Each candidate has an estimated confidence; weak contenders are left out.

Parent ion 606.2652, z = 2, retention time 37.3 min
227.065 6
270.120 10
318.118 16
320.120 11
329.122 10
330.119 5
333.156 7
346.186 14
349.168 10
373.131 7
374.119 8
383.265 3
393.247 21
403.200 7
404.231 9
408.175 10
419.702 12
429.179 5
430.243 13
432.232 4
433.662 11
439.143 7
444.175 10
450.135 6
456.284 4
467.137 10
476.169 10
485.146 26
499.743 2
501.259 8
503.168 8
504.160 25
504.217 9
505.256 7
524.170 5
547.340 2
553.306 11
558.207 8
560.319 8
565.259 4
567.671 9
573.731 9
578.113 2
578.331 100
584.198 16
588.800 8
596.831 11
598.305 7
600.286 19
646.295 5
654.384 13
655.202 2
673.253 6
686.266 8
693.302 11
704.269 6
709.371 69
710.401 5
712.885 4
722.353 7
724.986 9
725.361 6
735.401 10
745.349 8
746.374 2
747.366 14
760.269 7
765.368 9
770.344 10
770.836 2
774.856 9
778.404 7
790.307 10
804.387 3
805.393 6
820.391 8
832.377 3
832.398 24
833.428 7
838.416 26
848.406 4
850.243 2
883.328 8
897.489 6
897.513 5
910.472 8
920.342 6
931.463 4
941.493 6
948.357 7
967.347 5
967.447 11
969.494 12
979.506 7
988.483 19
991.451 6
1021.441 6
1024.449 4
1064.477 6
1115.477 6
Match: EDEEMGQFVK
Posterior probability: 99%
PTMs: none; Elemental formula: C51H78N12O20S; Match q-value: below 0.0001; Neutral mass: 1210.516 Da; Order not shown by the fragments: E1-D2, G6-Q7, F8-K10
Explained peaks:
- 578.331: y5
- 709.371: y6
- 485.146: b4-18
- 838.416: y7
- 393.247: y3
- 419.702: y7^2+
- 967.447: y8
- 503.168: b4
- 374.119: b3
- 820.391: y7-18
- 333.156: internal-GQF
- 948.357: b8-18
- 227.065: b2-18
- 1064.477: y9-18

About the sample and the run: Sample from Flavobacterium johnsoniae. Protease used: trypsin. Data acquired on timsTOF Pro.